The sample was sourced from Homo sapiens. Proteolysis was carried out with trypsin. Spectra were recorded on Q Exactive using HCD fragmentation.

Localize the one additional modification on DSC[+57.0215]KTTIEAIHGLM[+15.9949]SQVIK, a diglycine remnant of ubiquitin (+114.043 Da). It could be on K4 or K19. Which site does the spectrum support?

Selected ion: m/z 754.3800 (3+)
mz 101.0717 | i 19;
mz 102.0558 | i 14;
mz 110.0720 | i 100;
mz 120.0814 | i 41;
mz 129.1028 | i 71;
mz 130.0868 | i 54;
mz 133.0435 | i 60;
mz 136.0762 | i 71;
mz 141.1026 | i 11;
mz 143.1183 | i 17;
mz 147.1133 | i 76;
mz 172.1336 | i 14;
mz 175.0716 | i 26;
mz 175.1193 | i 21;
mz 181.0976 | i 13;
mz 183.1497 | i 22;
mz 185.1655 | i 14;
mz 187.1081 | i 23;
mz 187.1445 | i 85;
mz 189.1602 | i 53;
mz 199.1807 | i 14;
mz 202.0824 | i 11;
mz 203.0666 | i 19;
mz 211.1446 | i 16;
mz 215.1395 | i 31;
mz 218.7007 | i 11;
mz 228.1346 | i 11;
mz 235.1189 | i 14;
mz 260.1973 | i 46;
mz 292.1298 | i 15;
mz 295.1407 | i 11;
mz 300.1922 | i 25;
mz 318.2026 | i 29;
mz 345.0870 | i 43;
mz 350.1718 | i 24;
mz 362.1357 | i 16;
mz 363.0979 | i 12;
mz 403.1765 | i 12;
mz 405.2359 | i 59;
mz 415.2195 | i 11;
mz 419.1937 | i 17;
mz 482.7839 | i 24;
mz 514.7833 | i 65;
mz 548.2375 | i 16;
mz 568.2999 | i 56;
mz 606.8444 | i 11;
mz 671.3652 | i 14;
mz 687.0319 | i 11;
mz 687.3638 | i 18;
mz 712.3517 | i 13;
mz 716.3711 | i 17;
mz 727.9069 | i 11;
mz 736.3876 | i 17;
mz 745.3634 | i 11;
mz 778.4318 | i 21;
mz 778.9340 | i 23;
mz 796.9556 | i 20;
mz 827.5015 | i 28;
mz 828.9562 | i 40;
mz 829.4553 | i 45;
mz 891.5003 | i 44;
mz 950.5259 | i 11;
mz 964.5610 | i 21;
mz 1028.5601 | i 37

Fits K4, not K19: y1+ at 147.1133, y2+ at 260.1973 and y9++ at 514.7833. Assigned site K4: DSC[+57.0215]K[+114.0429]TTIEAIHGLM[+15.9949]SQVIK.

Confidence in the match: confident, 99%
Annotated peaks:
| m/z | ion |
|---|---|
| 147.1133 | y1+ |
| 260.1973 | y2+ |
| 891.5003 | y8+ |
| 1028.5601 | y9+ |
| 514.7833 | y9++ |
| 606.8444 | y11++ |
| 671.3652 | y12++ |
| 727.9069 | y13++ |
| 778.4318 | y14++ |
| 828.9562 | y15++ |
| 687.0319 | y17+++ |
| 203.0666 | b2+ |
| 363.0979 | b3+ |
| 129.1028 | y1-H2O+ |
| 130.0868 | y1-NH3+ |
| 827.5015 | y8-CH4SO+ |
| 964.5610 | y9-CH4SO+ |
| 482.7839 | y9-CH4SO++ |
| 796.9556 | y15-CH4SO++ |
| 345.0870 | b3-H2O+ |
| 175.0716 | a2+ |
| 415.2195 | internal-TIEA |
| 101.0717 | imm Q |
| 102.0558 | imm E |
| 110.0720 | imm H |
| 133.0435 | imm C(cam) |
| 687.3638 | y17+++ isotope |
| 778.9340 | y14++ isotope |
| 829.4553 | y15++ isotope |